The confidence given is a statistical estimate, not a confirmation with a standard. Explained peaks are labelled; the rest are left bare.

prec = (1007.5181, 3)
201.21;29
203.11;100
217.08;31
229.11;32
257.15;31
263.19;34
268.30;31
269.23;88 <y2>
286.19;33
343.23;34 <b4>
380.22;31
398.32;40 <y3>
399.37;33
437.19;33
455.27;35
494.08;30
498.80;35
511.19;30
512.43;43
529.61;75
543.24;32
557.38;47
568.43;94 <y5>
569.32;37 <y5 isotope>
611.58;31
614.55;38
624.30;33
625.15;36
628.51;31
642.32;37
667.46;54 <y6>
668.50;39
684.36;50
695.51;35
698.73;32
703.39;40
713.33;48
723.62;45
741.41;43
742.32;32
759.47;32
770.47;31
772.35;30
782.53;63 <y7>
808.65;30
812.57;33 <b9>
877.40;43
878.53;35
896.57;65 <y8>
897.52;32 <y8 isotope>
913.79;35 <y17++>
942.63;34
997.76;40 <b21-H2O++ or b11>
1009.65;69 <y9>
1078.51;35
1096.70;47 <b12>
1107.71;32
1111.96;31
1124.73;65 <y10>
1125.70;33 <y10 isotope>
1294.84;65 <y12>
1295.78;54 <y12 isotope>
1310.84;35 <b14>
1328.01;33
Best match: AIGTEGLVAGQVVDISSEGLDLNDVGLEHL
P(correct): 0.99
Not ruled out: n/a
Monoisotopic mass: 3019.5350 Da; Precursor mass error: -0.8 ppm; Explained intensity: 37%; Bonds covered: 14 of 29; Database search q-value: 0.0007; Cleavage: one end was not made by the enzyme; Stretches of unproven order: A1-T4, E5-A9, G10-V12, I15-E18, G19-L20, G26-L27, H29-L30

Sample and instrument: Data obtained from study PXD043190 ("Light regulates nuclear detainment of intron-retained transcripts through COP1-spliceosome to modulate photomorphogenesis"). Sampled organism(s): Arabidopsis thaliana. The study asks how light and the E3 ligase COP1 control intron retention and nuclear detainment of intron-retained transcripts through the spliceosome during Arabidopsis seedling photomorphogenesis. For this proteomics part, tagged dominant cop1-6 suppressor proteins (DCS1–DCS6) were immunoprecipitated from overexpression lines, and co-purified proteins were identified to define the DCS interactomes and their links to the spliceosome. Sample details: genotype: DCS4 overexpression (Flag tag); treatment: immunoprecipitation bait DCS4 (Flag tag). The digestion used trypsin. MS2 spectra: HCD, acquired on Orbitrap Fusion. MS2 resolution: low (0.5 m/z tolerance).